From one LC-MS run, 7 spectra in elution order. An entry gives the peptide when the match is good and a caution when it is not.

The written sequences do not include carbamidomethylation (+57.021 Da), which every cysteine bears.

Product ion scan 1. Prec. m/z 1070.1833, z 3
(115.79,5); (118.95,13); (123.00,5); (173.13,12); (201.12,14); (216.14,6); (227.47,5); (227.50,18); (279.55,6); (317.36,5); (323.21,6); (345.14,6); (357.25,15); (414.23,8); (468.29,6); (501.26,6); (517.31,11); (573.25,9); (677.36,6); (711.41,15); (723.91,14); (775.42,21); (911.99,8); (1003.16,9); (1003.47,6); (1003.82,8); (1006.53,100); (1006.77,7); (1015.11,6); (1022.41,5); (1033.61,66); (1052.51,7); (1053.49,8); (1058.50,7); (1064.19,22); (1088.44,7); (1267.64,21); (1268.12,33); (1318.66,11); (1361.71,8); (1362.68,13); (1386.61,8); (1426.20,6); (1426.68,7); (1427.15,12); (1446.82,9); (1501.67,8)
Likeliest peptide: SLENETPNKEEDCQ(deam)SPTSKPPKPEQPLK, probability 0.45; or SLENETPNKEEDCQSPTSKPPKPEQPLK picked at isotope +1, probability 0.20; or SLENETPN(deam)KEEDCQSPTSKPPKPEQPLK, probability 0.20
Fragment ions for the leading candidate:
a2	173.13
b2	201.12
int. KPP	323.21
int. NET	345.14
y3	357.25
int. PTSK	414.23
y4-NH3	468.29
y9++	517.31
b5	573.25
int. PPKPEQ	677.36
y6	711.41
y13++	723.91
y16++	911.99
y9	1033.61
parent-H2O+++	1064.19
y22++	1268.12
y23++	1318.66
b12	1386.61
y13	1446.82

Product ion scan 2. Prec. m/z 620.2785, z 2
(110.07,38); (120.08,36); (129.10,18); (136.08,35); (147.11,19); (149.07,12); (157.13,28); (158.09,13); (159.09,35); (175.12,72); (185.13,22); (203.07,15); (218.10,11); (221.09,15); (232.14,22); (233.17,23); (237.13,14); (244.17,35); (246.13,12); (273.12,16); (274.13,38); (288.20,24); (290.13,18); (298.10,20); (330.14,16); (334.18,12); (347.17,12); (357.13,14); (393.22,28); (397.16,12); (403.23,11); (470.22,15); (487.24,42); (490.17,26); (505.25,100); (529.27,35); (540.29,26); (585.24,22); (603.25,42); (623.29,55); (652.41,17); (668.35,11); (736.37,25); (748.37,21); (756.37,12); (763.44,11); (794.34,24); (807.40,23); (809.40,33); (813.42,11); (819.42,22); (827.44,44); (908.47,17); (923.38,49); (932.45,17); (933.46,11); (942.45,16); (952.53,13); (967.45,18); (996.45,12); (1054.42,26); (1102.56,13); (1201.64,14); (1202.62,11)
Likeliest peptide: AGGSCAIGGGYGGR, probability 0.85; or something else, probability 0.15
Fragment ions:
immonium Y	136.08
a3	158.09
y1	175.12
y2	232.14
b4	273.12
y7	623.29
y8	736.37
y9	807.40
y10	967.45

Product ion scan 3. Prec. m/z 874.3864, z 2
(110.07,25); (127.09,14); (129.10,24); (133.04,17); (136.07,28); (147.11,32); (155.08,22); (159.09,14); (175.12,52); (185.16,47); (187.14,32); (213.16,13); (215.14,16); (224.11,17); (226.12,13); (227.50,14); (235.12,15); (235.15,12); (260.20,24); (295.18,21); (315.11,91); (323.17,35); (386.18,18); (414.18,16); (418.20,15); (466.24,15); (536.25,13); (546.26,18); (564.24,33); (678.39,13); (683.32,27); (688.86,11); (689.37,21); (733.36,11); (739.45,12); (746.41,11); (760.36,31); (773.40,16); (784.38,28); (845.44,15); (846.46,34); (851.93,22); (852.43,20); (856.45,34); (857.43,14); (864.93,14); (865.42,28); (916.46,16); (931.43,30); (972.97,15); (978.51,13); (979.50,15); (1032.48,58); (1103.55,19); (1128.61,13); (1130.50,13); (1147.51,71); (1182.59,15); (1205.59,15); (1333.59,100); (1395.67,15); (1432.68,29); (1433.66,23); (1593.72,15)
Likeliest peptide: GPCVWDTFTHQGGER picked at isotope +1, probability 0.99
Fragment ions:
immonium H	110.07
a2	127.09
immonium C(cam)	133.04
b2	155.08
immonium W	159.09
y1	175.12
b3	315.11
a4	386.18
b4	414.18
y4	418.20
y5	546.26
y6	683.32
y7	784.38
y8	931.43
y9	1032.48
y10-NH3	1130.50
y10	1147.51
y11	1333.59

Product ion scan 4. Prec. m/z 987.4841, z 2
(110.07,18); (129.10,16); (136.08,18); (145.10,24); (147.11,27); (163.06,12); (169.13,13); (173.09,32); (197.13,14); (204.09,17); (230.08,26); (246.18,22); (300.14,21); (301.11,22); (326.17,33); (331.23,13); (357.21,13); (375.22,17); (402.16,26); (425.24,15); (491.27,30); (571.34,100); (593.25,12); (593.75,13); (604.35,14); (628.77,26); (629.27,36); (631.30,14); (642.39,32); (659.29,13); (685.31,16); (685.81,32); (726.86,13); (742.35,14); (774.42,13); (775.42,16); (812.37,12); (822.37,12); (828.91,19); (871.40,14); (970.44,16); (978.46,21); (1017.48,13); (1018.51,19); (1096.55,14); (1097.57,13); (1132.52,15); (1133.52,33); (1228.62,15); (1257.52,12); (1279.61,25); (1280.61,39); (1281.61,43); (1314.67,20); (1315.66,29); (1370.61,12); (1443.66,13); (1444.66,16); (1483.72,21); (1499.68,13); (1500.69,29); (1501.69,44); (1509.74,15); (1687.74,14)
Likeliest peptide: MSVFGHSMGGHGALICALK picked at isotope +1, probability 0.90
Fragment ions:
immonium H	110.07
y1-H2O	129.10
y1	147.11
b3-H2O	300.14
y3	331.23
y4	491.27
b12++	593.25
b12++ M+1	593.75
y5	604.35
b13++	628.77
b13++ M+1	629.27
a6	631.30
b6	659.29
b14++	685.31
b14++ M+1	685.81
parent-NH3++	978.46
y13	1314.67
y13 M+1	1315.66

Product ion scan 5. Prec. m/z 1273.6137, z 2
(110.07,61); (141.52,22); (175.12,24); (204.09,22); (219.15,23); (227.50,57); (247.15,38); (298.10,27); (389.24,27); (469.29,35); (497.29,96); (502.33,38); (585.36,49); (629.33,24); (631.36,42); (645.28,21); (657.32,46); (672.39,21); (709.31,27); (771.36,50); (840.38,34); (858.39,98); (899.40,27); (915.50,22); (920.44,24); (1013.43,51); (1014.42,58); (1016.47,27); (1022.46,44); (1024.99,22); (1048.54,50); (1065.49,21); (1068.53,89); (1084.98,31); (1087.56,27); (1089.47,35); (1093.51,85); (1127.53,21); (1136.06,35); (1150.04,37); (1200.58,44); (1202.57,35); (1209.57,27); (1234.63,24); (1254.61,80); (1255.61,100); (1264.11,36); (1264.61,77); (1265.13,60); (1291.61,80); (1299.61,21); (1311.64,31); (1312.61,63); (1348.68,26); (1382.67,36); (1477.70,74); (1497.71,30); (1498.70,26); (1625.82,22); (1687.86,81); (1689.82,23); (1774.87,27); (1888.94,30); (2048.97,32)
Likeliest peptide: FVIHCNSPIWGADKCEELLEK picked at isotope +1, probability 0.99
Fragment ions:
immonium H	110.07
a2	219.15
b2	247.15
int. HC	298.10
y3	389.24
a4	469.29
b4	497.29
y4	502.33
a5	629.33
y5	631.36
b5	657.32
b6	771.36
b7-H2O	840.38
b7	858.39
y7	920.44
y17-NH3++	1016.47
b17++	1022.46
y17++	1024.99
y8	1048.54
b9	1068.53
y18-NH3++	1084.98
y18++	1093.51
y19++	1150.04
b10	1254.61
b10 M+1	1255.61
parent-H2O++	1264.11
parent-NH3++	1264.61
y11	1291.61
b11	1311.64
b12	1382.67
y12	1477.70
b13	1497.71
b14	1625.82
y14	1687.86
y15	1774.87
y16	1888.94
y17	2048.97

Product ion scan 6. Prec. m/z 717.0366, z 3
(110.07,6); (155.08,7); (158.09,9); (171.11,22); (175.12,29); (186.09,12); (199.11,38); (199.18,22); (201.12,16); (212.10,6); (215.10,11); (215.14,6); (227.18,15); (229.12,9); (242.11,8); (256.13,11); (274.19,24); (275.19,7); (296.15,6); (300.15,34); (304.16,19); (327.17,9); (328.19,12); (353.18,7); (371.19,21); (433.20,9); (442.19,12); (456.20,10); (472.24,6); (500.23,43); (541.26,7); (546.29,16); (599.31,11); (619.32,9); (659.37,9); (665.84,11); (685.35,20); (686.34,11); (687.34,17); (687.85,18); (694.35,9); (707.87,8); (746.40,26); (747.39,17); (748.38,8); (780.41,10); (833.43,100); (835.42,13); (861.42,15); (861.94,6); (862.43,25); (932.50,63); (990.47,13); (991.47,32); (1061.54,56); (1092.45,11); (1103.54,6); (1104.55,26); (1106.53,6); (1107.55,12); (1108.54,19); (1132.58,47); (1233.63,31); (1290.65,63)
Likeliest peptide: NAGAIYPADLLSTKDEEITK, probability 0.50; or something else, probability 0.50
Fragment ions:
a2	158.09
b2	186.09
y5	619.32
b7	687.34
y12-NH3++	687.85
y14++	780.41
y15++	861.94

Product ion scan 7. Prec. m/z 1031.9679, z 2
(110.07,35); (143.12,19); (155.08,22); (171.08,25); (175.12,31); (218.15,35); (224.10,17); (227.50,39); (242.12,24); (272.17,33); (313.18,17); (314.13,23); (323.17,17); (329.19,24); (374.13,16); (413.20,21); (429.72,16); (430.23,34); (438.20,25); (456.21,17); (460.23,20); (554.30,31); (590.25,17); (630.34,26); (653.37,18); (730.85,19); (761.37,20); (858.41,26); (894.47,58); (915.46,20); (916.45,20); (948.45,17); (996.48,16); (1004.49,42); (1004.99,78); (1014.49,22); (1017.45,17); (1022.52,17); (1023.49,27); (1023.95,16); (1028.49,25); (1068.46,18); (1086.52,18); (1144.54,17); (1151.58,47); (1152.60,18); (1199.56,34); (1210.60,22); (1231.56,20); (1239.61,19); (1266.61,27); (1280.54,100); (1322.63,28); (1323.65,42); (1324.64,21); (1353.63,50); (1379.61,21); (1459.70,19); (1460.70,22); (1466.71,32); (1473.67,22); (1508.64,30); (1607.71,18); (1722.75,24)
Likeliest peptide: GPSVDVEVPDVDLECPDAK plus a sodium ion in place of a proton (+21.982 Da), site not determined, probability 0.90
Fragment ions:
b2	155.08
y2	218.15
b3-H2O	224.10
b3	242.12
b4-H2O	323.17
y4-NH3	413.20
y4	430.23
b5-H2O	438.20
b5	456.21
y5	590.25
y9	1068.46
b12	1231.56
y11	1280.54
y12	1379.61
b14	1473.67
y13	1508.64
y14	1607.71
y15	1722.75

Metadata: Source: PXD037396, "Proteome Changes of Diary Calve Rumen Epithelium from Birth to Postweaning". The biological material was derived from Bos taurus. Sample conditions: strain: Holstein; material: rumen epithelium. Enzyme used for proteolysis: trypsin. Which instrument and fragmentation? Q Exactive HF and HCD.